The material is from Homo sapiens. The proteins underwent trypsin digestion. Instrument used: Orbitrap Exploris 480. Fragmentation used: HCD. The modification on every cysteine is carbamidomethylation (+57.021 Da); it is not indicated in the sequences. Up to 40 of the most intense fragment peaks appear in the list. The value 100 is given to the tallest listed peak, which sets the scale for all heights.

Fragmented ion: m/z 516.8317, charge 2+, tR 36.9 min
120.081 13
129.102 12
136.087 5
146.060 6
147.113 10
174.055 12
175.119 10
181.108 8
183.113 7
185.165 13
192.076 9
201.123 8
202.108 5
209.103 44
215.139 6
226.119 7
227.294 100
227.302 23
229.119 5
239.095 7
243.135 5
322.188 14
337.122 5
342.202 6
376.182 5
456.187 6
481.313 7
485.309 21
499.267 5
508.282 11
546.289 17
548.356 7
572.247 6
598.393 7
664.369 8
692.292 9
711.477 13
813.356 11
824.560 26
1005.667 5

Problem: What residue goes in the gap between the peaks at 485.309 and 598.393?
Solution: The interval measures 113.084 and matches leucine or isoleucine (L/I), residue mass 113.084.

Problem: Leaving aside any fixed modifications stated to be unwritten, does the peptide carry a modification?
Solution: No modifications to list.

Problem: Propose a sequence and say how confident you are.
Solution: AHLLLPQLK - firm

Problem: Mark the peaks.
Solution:
y1 +K	147.11
y4 +PQL	485.31
y5 +L	598.39
y6 +L	711.48
y7 +L	824.56
y8^2 +H	481.31
b2 +AH	209.10
b3 +L	322.19
b5 +LL	548.36
y1-18	129.10
a2	181.11